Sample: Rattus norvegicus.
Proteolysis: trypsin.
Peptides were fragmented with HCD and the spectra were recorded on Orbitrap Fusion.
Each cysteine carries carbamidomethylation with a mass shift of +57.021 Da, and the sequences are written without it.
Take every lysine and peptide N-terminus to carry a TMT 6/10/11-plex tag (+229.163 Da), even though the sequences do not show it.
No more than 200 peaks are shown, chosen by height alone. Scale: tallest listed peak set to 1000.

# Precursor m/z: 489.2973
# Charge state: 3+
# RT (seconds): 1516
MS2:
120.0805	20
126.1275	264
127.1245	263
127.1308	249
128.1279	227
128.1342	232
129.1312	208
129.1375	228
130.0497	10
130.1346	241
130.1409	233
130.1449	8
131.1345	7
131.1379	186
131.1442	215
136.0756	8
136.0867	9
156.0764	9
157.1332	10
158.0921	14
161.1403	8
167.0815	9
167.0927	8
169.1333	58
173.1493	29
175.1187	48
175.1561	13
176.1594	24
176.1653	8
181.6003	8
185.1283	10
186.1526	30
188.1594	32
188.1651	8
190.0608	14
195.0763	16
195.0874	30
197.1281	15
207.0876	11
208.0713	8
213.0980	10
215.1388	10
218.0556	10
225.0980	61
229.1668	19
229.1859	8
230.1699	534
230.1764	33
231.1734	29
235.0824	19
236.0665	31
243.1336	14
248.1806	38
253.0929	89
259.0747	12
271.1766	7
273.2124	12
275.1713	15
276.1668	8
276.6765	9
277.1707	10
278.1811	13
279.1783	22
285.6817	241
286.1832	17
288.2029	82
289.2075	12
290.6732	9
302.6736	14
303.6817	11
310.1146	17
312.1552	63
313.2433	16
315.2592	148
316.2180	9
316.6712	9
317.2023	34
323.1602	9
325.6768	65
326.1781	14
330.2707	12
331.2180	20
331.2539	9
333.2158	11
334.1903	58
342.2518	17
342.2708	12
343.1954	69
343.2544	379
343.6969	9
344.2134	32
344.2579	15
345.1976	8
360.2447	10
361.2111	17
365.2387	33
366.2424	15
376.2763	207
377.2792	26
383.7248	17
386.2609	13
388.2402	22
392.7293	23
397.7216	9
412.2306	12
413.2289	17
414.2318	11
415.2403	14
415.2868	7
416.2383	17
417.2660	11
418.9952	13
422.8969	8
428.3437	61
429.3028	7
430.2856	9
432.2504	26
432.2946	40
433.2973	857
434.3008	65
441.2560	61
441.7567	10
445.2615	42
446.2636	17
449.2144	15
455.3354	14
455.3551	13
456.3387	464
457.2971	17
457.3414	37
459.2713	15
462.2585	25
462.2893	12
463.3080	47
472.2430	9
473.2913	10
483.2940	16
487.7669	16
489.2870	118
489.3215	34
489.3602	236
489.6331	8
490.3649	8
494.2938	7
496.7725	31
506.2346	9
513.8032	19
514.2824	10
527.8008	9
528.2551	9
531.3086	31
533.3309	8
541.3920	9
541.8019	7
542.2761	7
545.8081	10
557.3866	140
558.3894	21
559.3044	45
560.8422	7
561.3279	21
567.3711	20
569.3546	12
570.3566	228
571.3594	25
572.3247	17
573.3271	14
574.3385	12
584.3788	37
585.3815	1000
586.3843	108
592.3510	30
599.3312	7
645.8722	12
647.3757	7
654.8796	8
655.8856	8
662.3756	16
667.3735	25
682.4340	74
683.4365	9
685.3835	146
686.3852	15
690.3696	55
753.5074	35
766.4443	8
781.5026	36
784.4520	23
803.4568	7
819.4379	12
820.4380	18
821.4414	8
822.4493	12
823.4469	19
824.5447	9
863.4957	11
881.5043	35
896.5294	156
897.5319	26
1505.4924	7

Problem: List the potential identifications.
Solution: LLEPVDHGK
How sure: 0.99
Alternatives: none found

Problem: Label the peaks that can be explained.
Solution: 126.1275: reporter, 127.1245: reporter, 127.1308: reporter, 128.1279: reporter, 128.1342: reporter, 129.1312: reporter, 129.1375: reporter, 130.1346: reporter, 130.1409: reporter, 130.1449: reporter, 131.1345: reporter, 131.1379: reporter, 131.1442: reporter, 167.0927: internal HG-CO, 169.1333: internal PV-CO, 195.0874: internal HG, 197.1281: internal PV, 215.1388: internal LE-CO, 225.0980: internal DH-CO, 230.1699: tag ion, 231.1734: tag ion 13C, 243.1336: internal LE, 253.0929: internal DH, 277.1707: y3-NH3^2, 285.6817: y3^2, 286.1832: y3^2 13C, 310.1146: internal DHG, 312.1552: internal PVD, 315.2592: a1, 334.1903: y4-H2O^2, 343.1954: y4^2, 343.2544: b1, 343.6969: y4^2 13C, 344.2579: b1 13C, 376.2763: y1, 377.2792: y1 13C, 383.7248: y5-H2O^2, 392.7293: y5^2, 415.2868: y2-H2O, 428.3437: a2, 432.2504: y6-H2O^2, 433.2973: y2, 434.3008: y2 13C, 441.2560: y6^2, 441.7567: y6^2 13C, 449.2144: internal PVDH, 456.3387: b2, 457.3414: b2 13C, 483.2940: precursor-H2O^3, 496.7725: y7-H2O^2, 506.2346: internal PVDHG, 545.8081: b8^2, 557.3866: a3, 558.3894: a3 13C, 567.3711: b3-H2O, 570.3566: y3, 571.3594: y3 13C, 585.3815: b3, 586.3843: b3 13C, 667.3735: y4-H2O, 682.4340: b4, 683.4365: b4 13C, 685.3835: y4, 686.3852: y4 13C, 753.5074: a5, 766.4443: y5-H2O, 781.5026: b5, 784.4520: y5, 863.4957: y6-H2O, 881.5043: y6, 896.5294: b6, 897.5319: b6 13C

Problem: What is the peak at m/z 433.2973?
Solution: The ion at m/z 433.2973 is y2, corresponding to the last 2 residues (GK), charge 1+.

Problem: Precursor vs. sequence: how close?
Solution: Calculation gives m/z 489.2975, hence an error of -0.4 ppm.

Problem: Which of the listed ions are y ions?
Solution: y1, y2, y3, y4, y5 and y6.